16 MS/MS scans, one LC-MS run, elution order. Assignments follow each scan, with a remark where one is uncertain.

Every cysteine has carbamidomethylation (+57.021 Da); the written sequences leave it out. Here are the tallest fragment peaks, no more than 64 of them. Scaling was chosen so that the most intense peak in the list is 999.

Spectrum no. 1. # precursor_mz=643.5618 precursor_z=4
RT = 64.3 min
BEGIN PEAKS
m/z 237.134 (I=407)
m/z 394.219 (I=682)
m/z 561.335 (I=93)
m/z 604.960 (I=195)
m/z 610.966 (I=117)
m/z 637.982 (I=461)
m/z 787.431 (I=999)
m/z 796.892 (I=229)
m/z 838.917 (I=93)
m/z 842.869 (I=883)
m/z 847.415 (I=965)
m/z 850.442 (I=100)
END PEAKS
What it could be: {"KGDHAEPTTHFGYQDVPESQKAK with an M+1 precursor": "60%"}
Ions assigned:
| m/z | ion |
|---|---|
| 394.219 | y7^2 |
| 561.335 | y5 |
| 787.431 | y7 |
| 842.869 | b15^2 |

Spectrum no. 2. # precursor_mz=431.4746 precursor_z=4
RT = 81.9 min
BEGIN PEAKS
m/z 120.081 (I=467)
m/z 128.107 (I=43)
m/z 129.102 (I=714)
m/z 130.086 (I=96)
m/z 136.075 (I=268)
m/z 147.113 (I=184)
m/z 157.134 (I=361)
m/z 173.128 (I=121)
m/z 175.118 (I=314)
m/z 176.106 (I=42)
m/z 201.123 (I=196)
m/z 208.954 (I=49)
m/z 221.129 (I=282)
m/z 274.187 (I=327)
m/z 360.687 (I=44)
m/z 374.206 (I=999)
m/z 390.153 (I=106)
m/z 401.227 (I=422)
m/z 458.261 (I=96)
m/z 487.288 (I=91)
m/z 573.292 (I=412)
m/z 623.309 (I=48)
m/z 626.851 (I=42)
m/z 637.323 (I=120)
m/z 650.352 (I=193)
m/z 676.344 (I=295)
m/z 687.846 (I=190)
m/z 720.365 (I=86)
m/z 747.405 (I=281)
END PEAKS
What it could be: {"VTFTQSAADHVAYRR with an M+1 precursor": "90%"}
Calculated mass: 1720.8645 Da; Share of listed intensity explained: 36%; Species: Pseudomonas putida; Order taken from the database: V1-T2, S6-D9, H10-R14
Ions assigned:
| m/z | ion |
|---|---|
| 120.081 | Imm-F |
| 136.075 | Imm-Y |
| 173.128 | a2 |
| 175.118 | y1 |
| 201.123 | b2 |
| 401.227 | y6^2 |
| 573.292 | y10^2 |
| 637.323 | y11^2 |
| 687.846 | y12^2 |

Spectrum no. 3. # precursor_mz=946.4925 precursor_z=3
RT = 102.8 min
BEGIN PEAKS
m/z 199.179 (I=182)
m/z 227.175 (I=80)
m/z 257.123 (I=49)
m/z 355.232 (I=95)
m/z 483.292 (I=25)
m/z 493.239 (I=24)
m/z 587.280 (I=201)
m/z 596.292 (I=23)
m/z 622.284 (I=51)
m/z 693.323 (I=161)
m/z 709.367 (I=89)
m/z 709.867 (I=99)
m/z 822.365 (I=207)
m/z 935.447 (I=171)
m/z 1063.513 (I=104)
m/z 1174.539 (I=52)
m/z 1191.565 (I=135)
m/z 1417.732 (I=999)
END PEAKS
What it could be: none found

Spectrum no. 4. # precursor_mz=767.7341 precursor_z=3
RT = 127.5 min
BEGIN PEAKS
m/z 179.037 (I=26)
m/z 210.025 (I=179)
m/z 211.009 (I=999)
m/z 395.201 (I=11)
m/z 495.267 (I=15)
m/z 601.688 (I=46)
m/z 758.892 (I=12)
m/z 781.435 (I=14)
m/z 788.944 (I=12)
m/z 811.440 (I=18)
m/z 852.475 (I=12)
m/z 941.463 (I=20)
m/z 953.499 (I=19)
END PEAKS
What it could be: {"SGLHVQSQLVFDHAGVEHALR with an M+1 precursor": "60%"}
Ions assigned:
| m/z | ion |
|---|---|
| 395.201 | b4 |
| 495.267 | y9^2 |
| 781.435 | y7 |
| 852.475 | y8 |
| 953.499 | y17^2 |

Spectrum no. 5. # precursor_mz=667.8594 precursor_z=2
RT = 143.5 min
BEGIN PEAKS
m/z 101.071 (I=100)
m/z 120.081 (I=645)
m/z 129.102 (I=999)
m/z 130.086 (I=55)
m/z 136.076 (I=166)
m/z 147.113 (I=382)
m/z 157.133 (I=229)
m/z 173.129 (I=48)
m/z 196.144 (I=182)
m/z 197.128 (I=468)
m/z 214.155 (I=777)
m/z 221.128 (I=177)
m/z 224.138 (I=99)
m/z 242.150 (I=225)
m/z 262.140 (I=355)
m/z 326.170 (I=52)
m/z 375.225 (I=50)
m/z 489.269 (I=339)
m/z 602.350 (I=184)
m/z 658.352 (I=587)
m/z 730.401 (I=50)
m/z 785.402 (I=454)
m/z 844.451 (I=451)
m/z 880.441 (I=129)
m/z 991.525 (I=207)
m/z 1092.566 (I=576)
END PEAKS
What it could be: {"QLTFNQINLDK with an M+1 precursor": "99%"}
Calculated mass: 1332.7038 Da; Share of listed intensity explained: 77%; Species: Pseudomonas putida; Order taken from the database: Q1-L2
Ions assigned:
| m/z | ion |
|---|---|
| 101.071 | a1 |
| 120.081 | Imm-F |
| 129.102 | y1-H2O |
| 130.086 | y1-NH3 |
| 147.113 | y1 |
| 214.155 | a2 |
| 224.138 | b2-H2O |
| 242.150 | b2 |
| 262.140 | y2 |
| 326.170 | b3-NH3 |
| 375.225 | y3 |
| 489.269 | y4 |
| 602.350 | y5 |
| 658.352 | precursor-H2O^2 |
| 730.401 | y6 |
| 844.451 | y7 |
| 991.525 | y8 |
| 1092.566 | y9 |

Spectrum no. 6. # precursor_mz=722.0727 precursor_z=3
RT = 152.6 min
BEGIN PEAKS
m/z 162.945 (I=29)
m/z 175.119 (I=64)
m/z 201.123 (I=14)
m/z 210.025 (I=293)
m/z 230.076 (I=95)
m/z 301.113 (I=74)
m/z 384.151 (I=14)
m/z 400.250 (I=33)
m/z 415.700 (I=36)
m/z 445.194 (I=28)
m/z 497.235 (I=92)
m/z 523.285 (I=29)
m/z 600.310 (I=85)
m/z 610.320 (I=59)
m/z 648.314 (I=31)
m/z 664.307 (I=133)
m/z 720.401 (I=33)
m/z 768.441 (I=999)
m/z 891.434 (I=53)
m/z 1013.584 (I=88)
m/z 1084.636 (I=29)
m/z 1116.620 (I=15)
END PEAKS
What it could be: {"GGDALTIPPTGVAPATIQDIKK with an M+1 precursor": "60%"}
Ions assigned:
| m/z | ion |
|---|---|
| 230.076 | b3 |
| 301.113 | b4 |
| 497.235 | b6-H2O |
| 523.285 | int PPTGVA |
| 610.320 | b7-H2O |
| 768.441 | y15^2 |
| 1013.584 | y9 |
| 1084.636 | y10 |

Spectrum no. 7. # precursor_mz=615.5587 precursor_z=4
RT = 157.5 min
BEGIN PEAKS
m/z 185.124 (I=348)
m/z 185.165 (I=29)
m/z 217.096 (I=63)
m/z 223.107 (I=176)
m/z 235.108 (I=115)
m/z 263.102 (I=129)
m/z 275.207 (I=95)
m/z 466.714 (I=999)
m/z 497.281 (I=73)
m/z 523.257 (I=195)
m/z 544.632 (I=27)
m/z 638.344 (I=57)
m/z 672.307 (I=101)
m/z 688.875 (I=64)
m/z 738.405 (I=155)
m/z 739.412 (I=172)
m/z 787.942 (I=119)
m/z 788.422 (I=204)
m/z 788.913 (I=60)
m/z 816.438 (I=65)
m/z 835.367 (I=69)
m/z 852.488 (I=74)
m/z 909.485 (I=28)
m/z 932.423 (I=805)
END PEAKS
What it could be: {"FDSYQNEVVTHFNSTAMLVKK with an M+1 precursor": "90%"}
Calculated mass: 2457.1998 Da; Share of listed intensity explained: 18%; Species: Pseudomonas putida; Order taken from the database: F1-D2, S3-Q5, N6-E7, H11-V19
Ions assigned:
| m/z | ion |
|---|---|
| 235.108 | a2 |
| 263.102 | b2 |
| 275.207 | y2 |
| 638.344 | y11^2 |
| 688.875 | y12^2 |
| 738.405 | y13^2 |
| 787.942 | y14^2 |
| 909.485 | y16^2 |

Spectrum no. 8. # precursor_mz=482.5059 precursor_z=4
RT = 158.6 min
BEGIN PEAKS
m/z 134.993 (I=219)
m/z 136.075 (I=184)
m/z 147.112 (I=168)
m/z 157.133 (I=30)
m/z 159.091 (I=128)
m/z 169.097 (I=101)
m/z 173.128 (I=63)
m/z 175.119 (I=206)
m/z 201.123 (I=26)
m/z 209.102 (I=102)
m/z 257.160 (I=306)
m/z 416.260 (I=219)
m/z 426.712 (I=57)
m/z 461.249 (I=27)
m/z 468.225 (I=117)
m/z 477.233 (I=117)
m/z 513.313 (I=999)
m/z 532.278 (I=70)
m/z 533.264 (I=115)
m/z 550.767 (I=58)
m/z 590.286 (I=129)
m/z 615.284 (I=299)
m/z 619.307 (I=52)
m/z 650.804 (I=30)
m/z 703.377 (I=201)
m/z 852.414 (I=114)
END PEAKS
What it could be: {"HRANPFETFEAIPAVAR with an M+1 precursor": "99%"}
Calculated mass: 1924.9908 Da; Share of listed intensity explained: 63%; Species: Pseudomonas putida; Order taken from the database: H1-E7, A14-A16
Ions assigned:
| m/z | ion |
|---|---|
| 169.097 | int PA |
| 175.119 | y1 |
| 257.160 | y5^2 |
| 416.260 | y4 |
| 426.712 | b7^2 |
| 468.225 | b8-H2O^2 |
| 477.233 | b8^2 |
| 513.313 | y5 |
| 550.767 | b9^2 |
| 615.284 | b10^2 |
| 650.804 | b11^2 |
| 852.414 | b7 |

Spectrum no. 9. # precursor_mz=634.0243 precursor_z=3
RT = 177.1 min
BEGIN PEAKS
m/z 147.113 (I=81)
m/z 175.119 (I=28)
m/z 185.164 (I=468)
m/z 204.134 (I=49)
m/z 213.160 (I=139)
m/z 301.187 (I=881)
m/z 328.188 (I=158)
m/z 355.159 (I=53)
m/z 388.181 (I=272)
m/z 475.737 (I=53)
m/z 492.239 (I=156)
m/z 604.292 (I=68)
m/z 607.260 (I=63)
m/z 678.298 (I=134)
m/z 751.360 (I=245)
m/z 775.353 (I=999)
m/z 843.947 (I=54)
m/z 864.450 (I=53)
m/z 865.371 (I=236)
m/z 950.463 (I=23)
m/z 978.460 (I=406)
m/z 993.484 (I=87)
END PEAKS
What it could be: {"VIDVDAFDKAQLLAVPGK with an M+1 precursor": "90%"}
Calculated mass: 1898.0513 Da; Share of listed intensity explained: 38%; Species: Pseudomonas putida; Order taken from the database: V1-I2, V4-V15
Ions assigned:
| m/z | ion |
|---|---|
| 147.113 | y1 |
| 185.164 | a2 |
| 204.134 | y2 |
| 213.160 | b2 |
| 301.187 | y3 |
| 328.188 | b3 |

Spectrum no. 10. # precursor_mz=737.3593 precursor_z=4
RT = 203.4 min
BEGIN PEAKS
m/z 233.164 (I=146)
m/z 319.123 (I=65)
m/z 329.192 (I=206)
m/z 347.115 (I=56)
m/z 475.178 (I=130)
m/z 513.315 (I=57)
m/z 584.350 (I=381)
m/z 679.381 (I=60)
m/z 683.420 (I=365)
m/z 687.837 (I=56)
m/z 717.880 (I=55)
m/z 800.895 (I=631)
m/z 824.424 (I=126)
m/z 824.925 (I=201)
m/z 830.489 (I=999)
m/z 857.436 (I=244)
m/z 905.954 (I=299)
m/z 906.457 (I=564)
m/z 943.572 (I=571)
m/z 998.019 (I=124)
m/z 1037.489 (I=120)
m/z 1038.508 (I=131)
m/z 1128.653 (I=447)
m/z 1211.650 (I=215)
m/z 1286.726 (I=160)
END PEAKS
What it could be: {"CWQPGGAGTGFLLPEHLDAQMYAGGIAK with an M+1 precursor": "60%"}
Ions assigned:
| m/z | ion |
|---|---|
| 319.123 | a2 |
| 347.115 | b2 |
| 475.178 | b3 |
| 679.381 | y7 |
| 687.837 | y13^2 |
| 800.895 | y15^2 |
| 824.424 | y25^3 |
| 857.436 | y16^2 |

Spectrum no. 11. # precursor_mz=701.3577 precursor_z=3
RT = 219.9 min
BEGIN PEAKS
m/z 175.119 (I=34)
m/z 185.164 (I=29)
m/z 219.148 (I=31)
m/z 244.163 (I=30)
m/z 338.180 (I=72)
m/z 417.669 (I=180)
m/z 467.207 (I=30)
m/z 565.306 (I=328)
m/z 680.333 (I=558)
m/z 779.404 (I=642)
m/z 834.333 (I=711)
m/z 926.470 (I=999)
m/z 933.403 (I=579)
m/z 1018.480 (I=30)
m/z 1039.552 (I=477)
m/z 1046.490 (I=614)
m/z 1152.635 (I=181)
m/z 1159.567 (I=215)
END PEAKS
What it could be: {"IQYWTQRGFAVADLNYR with an M+1 precursor": "45%"}
Ions assigned:
| m/z | ion |
|---|---|
| 175.119 | y1 |
| 338.180 | y2 |
| 565.306 | y4 |
| 680.333 | y5 |

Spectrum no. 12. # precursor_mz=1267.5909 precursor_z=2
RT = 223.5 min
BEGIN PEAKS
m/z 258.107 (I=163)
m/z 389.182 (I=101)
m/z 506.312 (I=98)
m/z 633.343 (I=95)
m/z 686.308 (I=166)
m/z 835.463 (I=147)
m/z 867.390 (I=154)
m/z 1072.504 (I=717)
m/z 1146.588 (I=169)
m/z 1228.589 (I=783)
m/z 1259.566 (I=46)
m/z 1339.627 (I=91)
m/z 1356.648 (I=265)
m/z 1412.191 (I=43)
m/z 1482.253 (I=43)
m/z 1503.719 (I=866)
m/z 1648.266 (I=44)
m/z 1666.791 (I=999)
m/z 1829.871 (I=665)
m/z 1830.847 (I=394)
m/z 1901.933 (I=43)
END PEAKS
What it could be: {"EVAGEFAYYFQGVSADELAHAMK with an M+1 precursor": "90%"}
Calculated mass: 2532.1631 Da; Share of listed intensity explained: 80%; Species: Pseudomonas putida; Order taken from the database: E1-A7, G12-V13, S14-K23
Ions assigned:
| m/z | ion |
|---|---|
| 258.107 | int AGE |
| 686.308 | b7-H2O |
| 867.390 | b8 |
| 1072.504 | y10 |
| 1228.589 | y12 |
| 1339.627 | y13-NH3 |
| 1356.648 | y13 |
| 1503.719 | y14 |
| 1666.791 | y15 |
| 1829.871 | y16 |

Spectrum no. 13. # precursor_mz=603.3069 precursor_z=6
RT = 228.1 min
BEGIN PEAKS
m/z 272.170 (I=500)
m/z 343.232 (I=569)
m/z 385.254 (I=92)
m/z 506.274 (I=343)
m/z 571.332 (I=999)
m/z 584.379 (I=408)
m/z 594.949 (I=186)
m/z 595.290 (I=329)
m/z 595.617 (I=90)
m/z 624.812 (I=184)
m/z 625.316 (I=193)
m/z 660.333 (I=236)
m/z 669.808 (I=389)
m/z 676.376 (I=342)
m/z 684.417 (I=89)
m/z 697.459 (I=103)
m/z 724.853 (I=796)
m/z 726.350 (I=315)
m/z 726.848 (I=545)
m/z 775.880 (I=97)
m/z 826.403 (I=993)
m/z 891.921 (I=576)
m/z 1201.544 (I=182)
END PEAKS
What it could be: {"GIPVDVHKEEGVSAAEVIMTVLHAGGKFDDNSYK with an M+2 precursor": "60%"}
Ions assigned:
| m/z | ion |
|---|---|
| 594.949 | y16^3 |
| 669.808 | y12^2 |
| 676.376 | int PVDVHK |
| 726.350 | y13^2 |
| 726.848 | y13^2 iso1 |
| 775.880 | y14^2 |
| 826.403 | y15^2 |
| 891.921 | y16^2 |
| 1201.544 | y11 |

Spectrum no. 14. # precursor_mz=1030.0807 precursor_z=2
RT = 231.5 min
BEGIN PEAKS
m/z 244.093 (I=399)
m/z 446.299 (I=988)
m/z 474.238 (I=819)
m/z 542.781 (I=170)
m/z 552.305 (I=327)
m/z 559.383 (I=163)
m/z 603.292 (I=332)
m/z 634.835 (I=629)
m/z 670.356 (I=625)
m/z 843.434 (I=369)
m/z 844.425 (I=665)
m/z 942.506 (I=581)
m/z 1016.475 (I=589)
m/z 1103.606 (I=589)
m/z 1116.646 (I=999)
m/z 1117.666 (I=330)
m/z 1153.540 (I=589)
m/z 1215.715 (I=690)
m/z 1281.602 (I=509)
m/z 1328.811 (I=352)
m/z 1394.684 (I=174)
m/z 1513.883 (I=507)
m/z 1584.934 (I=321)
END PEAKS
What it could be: {"KVMDAGQLVSDELIISLVK with an M+1 precursor": "90%"}
Calculated mass: 2057.1442 Da; Share of listed intensity explained: 53%; Species: Pseudomonas putida; Order taken from the database: K1-D4, G6-Q7, S10-I14, S16-K19
Ions assigned:
| m/z | ion |
|---|---|
| 244.093 | int DAG |
| 446.299 | y4 |
| 474.238 | b4 |
| 559.383 | y5 |
| 843.434 | b8 |
| 942.506 | b9 |
| 1116.646 | y10 |
| 1215.715 | y11 |
| 1328.811 | y12 |
| 1513.883 | y14 |
| 1584.934 | y15 |

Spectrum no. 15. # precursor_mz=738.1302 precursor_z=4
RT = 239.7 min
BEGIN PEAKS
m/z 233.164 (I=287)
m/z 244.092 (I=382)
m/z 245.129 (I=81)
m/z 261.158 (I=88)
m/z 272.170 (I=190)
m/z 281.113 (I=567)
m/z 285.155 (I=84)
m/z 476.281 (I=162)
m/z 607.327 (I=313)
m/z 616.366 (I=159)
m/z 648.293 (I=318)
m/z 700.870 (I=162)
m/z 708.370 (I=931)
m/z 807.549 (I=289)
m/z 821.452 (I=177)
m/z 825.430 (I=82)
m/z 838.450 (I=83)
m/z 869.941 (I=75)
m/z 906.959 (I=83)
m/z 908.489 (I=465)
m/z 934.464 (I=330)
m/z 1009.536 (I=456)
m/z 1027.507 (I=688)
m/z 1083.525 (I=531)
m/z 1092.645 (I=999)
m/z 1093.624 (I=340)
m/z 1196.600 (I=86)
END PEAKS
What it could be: {"VVDPQKASYGVQDFSFAVTSLTMTSLR with an M+2 precursor": "90%"}
Calculated mass: 2946.4797 Da; Share of listed intensity explained: 41%; Species: Pseudomonas putida; Order taken from the database: V1-S8, Y9-V18, T24-R27
Ions assigned:
| m/z | ion |
|---|---|
| 285.155 | int GVQ |
| 476.281 | y4 |
| 607.327 | y5 |
| 708.370 | y6 |
| 821.452 | y7 |
| 825.430 | b8 |
| 908.489 | y8 |
| 1009.536 | y9 |
| 1027.507 | b10-H2O |
| 1196.600 | y22-NH3^2 |

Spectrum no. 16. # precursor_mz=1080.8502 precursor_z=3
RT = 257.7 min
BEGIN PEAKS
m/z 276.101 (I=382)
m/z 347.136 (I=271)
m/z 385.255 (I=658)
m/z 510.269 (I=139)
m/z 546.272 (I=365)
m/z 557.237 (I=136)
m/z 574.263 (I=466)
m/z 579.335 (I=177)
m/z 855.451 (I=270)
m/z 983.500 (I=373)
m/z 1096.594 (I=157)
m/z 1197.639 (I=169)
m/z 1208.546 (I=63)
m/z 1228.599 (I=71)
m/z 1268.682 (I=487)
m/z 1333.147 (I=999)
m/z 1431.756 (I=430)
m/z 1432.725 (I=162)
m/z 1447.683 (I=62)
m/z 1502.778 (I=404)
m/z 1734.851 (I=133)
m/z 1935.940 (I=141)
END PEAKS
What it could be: {"M(ox)QAGGLPINWGYAETMAYATLQFEGHPIR with an M+2 precursor": "90%"}
Calculated mass: 3237.5376 Da; Share of listed intensity explained: 92%; Species: Pseudomonas putida; Order taken from the database: M1-Q2, G4-L6, P7-E14, T15-M16, F23-E24, G25-H26, P27-R29
Ions assigned:
| m/z | ion |
|---|---|
| 276.101 | b2 |
| 347.136 | b3 |
| 385.255 | y3 |
| 510.269 | b6-CH4SO |
| 546.272 | a6 |
| 557.237 | b6-NH3 |
| 574.263 | b6 |
| 579.335 | y5 |
| 855.451 | y7 |
| 983.500 | y8 |
| 1096.594 | y9 |
| 1197.639 | y10 |
| 1268.682 | y11 |
| 1333.147 | y23^2 |
| 1431.756 | y12 |
| 1502.778 | y13 |
| 1734.851 | y15 |

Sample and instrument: The specimen is from Pseudomonas putida KT2440. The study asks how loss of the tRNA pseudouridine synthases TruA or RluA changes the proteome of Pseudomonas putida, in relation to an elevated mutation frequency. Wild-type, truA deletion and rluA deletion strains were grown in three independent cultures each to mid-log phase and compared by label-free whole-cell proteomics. Experimental condition: strain: PaW85 (KT2440 isogenic); material: whole cells; genotype: rluA deletion; medium: M9 glucose + casamino acids; time: mid-log phase. Protein digestion was performed with trypsin. MS instrument: LTQ Orbitrap XL.